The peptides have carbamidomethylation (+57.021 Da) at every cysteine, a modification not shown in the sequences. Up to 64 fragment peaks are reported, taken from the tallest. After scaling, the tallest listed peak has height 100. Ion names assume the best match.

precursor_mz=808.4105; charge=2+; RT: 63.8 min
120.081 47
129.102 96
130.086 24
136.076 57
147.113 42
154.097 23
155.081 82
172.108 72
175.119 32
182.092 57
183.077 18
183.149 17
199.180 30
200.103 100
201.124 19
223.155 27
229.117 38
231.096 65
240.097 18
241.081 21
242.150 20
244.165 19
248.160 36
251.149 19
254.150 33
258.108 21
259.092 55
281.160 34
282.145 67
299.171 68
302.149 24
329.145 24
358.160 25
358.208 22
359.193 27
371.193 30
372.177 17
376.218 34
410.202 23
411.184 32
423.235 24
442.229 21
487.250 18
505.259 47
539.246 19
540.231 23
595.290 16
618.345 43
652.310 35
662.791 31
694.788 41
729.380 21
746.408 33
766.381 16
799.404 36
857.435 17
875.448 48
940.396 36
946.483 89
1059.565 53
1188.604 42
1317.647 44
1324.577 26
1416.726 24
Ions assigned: y1-18 at 129.102 | y1-17 at 130.086 | y1 at 147.113 | a2 at 172.108 | b2-18 at 182.092 | b2-17 at 183.077 | b2 at 200.103 | int. VE-28 at 201.124 | int. VE at 229.117 | int. EE-28 at 231.096 | int. EQ-18 at 240.097 | int. EE-18 at 241.081 | int. QL at 242.150 | y2 at 248.160 | int. EQ at 258.108 | int. EE at 259.092 | b3-18 at 281.160 | b3-17 at 282.145 | b3 at 299.171 | int. AEQ at 329.145 | int. VEE at 358.160 | y3-18 at 358.208 | y3-17 at 359.193 | int. EQL at 371.193 | int. EEL at 372.177 | y3 at 376.218 | b4-18 at 410.202 | b4-17 at 411.184 | int. LAEQ at 442.229 | y4-18 at 487.250 | y4 at 505.259 | b5-18 at 539.246 | b5-17 at 540.231 | y5 at 618.345 | y6-17 at 729.380 | y6 at 746.408 | precursor-18^2 at 799.404 | y7-18 at 857.435 | y7 at 875.448 | y8 at 946.483 | y9 at 1059.565 | y10 at 1188.604 | y11 at 1317.647 | y12 at 1416.726
Match: QAVEELAEQLEQTK
How sure: 99%
Error: -2.2 ppm | Share of listed intensity explained: 73%

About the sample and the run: Sample species: Homo sapiens. The sample: clinical group: rheumatoid arthritis; material: CD4+ T cells; method: LC-MS/MS Q Exactive. Method used for fragmentation: HCD.